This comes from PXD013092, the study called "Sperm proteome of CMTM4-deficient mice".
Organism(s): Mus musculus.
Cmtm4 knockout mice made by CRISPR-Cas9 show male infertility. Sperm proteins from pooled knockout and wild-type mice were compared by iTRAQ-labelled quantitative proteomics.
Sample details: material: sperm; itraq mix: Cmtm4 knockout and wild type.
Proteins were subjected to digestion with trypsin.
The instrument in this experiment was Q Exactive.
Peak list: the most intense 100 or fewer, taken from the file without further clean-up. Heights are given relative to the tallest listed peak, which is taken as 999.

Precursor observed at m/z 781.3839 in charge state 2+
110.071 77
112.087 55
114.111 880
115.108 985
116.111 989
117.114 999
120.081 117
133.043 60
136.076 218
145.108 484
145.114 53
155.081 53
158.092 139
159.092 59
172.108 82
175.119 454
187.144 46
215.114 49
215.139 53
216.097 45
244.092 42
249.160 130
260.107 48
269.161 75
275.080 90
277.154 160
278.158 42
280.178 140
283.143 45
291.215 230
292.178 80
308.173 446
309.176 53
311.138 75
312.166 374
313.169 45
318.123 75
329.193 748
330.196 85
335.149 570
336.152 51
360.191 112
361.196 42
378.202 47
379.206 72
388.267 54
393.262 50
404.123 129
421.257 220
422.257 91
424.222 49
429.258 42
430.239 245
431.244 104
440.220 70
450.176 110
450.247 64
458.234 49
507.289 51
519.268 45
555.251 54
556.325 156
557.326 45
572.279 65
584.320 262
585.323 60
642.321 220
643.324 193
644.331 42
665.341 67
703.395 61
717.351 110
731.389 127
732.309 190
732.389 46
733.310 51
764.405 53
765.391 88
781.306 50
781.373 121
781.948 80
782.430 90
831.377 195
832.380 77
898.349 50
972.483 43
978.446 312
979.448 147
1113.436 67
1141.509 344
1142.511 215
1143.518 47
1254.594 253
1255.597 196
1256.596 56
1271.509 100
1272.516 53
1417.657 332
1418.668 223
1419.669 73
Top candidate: [+144.1021]-YLYFVC[+57.0215]NEPGR (prob. 99%)
PTMs: an iTRAQ 4-plex tag on the N-terminus and carbamidomethylation on C6; Formula: C69[13C]3H104N17[15N]O19S; Source protein: Radial spoke head protein 6 homolog A (Rsph6a, Q8CDR2); Location: 417-427; Measured neutral mass: 1560.753 Da; Order taken from the database: P9-G10
Identified fragments: [(112.087, "imm(R-17)"), (114.111, "reporter ion"), (115.108, "reporter ion"), (116.111, "reporter ion"), (117.114, "reporter ion"), (120.081, "imm(F)"), (133.043, "imm(C(cam))"), (136.076, "imm(Y)"), (145.108, "intact tag"), (155.081, "internal PG"), (158.092, "y_1-17"), (175.119, "y_1"), (215.114, "y_2-17"), (216.097, "internal NE-28"), (244.092, "internal NE"), (249.160, "internal LY-28"), (260.107, "internal VC[+57.0215]"), (275.080, "internal C[+57.0215]N"), (277.154, "internal LY"), (278.158, "internal LY iso1"), (280.178, "a_1"), (283.143, "internal YF-28"), (308.173, "b_1"), (309.176, "b_1 iso1"), (311.138, "internal YF"), (312.166, "y_3-17"), (313.169, "y_3-17 iso1"), (329.193, "y_3"), (330.196, "y_3 iso1"), (393.262, "a_2"), (404.123, "internal C[+57.0215]NE"), (421.257, "b_2"), (422.257, "b_2 iso1"), (424.222, "internal LYF"), (458.234, "y_4"), (555.251, "y_5-17"), (556.325, "a_3"), (557.326, "a_3 iso1"), (572.279, "y_5"), (584.320, "b_3"), (585.323, "b_3 iso1"), (703.395, "a_4"), (731.389, "b_4"), (732.309, "y_6"), (732.389, "b_4 iso1"), (733.310, "y_6 iso1"), (831.377, "y_7"), (832.380, "y_7 iso1"), (972.483, "b_6-18"), (978.446, "y_8"), (979.448, "y_8 iso1"), (1141.509, "y_9"), (1142.511, "y_9 iso1"), (1143.518, "y_9 iso2"), (1254.594, "y_10"), (1255.597, "y_10 iso1"), (1256.596, "y_10 iso2")]